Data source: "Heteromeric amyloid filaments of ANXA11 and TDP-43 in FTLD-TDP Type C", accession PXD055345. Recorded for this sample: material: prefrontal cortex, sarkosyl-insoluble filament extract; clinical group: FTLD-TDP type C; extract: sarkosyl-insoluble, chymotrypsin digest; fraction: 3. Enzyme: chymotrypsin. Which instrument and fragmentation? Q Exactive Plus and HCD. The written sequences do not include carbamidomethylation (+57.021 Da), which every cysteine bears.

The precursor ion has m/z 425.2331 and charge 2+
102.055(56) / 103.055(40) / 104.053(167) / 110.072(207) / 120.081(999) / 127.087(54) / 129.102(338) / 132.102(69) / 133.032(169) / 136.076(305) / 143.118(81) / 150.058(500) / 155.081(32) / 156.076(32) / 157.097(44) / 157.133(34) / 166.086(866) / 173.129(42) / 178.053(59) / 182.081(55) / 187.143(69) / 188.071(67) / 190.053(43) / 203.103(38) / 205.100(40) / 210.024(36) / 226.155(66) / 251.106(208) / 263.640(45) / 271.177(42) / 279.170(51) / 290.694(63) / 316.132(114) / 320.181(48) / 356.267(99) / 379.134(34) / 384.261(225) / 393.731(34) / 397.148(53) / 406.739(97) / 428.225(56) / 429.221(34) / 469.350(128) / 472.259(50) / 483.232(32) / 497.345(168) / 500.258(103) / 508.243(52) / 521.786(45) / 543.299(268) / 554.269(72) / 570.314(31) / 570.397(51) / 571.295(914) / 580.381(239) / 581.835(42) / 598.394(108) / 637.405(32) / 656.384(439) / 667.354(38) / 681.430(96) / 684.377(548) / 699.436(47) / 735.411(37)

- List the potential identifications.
  NSRAAALF
Conf.: 99%

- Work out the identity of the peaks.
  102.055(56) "unassigned" / 103.055(40) "unassigned" / 104.053(167) "unassigned" / 110.072(207) "unassigned" / 120.081(999) "F immonium" / 127.087(54) "unassigned" / 129.102(338) "unassigned" / 132.102(69) "unassigned" / 133.032(169) "unassigned" / 136.076(305) "unassigned" / 143.118(81) "unassigned" / 150.058(500) "unassigned" / 155.081(32) "unassigned" / 156.076(32) "unassigned" / 157.097(44) "unassigned" / 157.133(34) "unassigned" / 166.086(866) "y_1" / 173.129(42) "unassigned" / 178.053(59) "unassigned" / 182.081(55) "unassigned" / 187.143(69) "unassigned" / 188.071(67) "unassigned" / 190.053(43) "unassigned" / 203.103(38) "unassigned" / 205.100(40) "unassigned" / 210.024(36) "unassigned" / 226.155(66) "unassigned" / 251.106(208) "unassigned" / 263.640(45) "unassigned" / 271.177(42) "unassigned" / 279.170(51) "y_2" / 290.694(63) "unassigned" / 316.132(114) "unassigned" / 320.181(48) "unassigned" / 356.267(99) "unassigned" / 379.134(34) "unassigned" / 384.261(225) "unassigned" / 393.731(34) "unassigned" / 397.148(53) "unassigned" / 406.739(97) "unassigned" / 428.225(56) "unassigned" / 429.221(34) "b_4" / 469.350(128) "unassigned" / 472.259(50) "a_5" / 483.232(32) "b_5-NH3" / 497.345(168) "unassigned" / 500.258(103) "b_5" / 508.243(52) "unassigned" / 521.786(45) "unassigned" / 543.299(268) "a_6" / 554.269(72) "b_6-NH3" / 570.314(31) "unassigned" / 570.397(51) "unassigned" / 571.295(914) "b_6" / 580.381(239) "unassigned" / 581.835(42) "unassigned" / 598.394(108) "unassigned" / 637.405(32) "unassigned" / 656.384(439) "a_7" / 667.354(38) "b_7-NH3" / 681.430(96) "unassigned" / 684.377(548) "b_7" / 699.436(47) "unassigned" / 735.411(37) "y_7"

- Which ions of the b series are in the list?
  b4, b5, b6 and b7.

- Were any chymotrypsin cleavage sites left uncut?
  n = 1; after L7.

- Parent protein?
  ADP-ribosylation factor GTPase-activating protein 1 (ARFGAP1, Q8N6T3), residues 104 to 111.

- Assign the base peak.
  What appears at m/z 120.081 is F immonium, namely the immonium ion of phenylalanine.